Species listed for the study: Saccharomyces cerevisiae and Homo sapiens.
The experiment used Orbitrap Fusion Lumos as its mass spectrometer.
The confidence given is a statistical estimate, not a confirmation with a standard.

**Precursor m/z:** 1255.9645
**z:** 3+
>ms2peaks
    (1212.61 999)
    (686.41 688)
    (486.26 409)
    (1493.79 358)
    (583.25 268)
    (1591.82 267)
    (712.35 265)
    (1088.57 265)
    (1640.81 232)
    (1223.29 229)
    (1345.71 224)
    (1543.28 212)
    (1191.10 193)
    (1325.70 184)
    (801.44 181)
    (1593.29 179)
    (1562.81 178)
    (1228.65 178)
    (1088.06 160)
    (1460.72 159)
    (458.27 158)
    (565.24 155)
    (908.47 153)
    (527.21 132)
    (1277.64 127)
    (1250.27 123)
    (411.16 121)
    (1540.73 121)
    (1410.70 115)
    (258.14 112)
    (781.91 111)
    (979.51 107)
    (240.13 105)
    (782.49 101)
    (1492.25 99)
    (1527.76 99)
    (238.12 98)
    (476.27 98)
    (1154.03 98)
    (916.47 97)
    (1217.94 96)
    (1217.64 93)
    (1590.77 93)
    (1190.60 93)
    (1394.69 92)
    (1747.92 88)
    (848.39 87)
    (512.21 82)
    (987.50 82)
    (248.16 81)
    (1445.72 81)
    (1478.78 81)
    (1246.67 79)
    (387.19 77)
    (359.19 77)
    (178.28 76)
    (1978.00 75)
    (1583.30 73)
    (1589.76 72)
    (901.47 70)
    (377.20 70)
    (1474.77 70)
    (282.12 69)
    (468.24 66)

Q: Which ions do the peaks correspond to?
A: 248.16 [y2+], 377.20 [y3+], 476.27 [y4+], 686.41 [y6+], 801.44 [y7+], 916.47 [y8+], 987.50 [y9+], 1212.61 [y11+], 1325.70 [y12+], 1493.79 [y14+], 1527.76 [y29++], 1640.81 [y31++], 258.14 [b2+], 387.19 [b3+], 486.26 [b4+], 712.35 [b6+], 908.47 [b8+], 979.51 [b9+], 1246.67 [b12+], 1474.77 [b14+], 1747.92 [b17+], 1978.00 [b19+], 1277.64 [b24++], 1540.73 [b29++], 458.27 [y4-H2O+], 1562.81 [y15-H3PO4+], 781.91 [y15-H3PO4++], 1478.78 [y29-H3PO4++], 1591.82 [y31-H3PO4++], 240.13 [b2-H2O+], 468.24 [b4-H2O+], 1228.65 [b12-H2O+], 1088.06 [b21-H3PO4++], 359.19 [a3+], 1223.29 [prec-H3PO4+++], 527.21 [internal-PQADD], 1088.57 [b21-H3PO4++ isotope]

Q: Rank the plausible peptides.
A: KEEVPEPVAGPIVESSVTEKS[Phospho]PALPQADDPIVETK
Estimated confidence: near certain

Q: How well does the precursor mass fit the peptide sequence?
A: The calculated m/z equals 1255.9622; accordingly, the error equals +1.8 ppm.

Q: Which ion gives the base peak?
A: m/z 1212.61 is identified as y11+, representing the last 11 residues (PQADDPIVETK), charge 1+.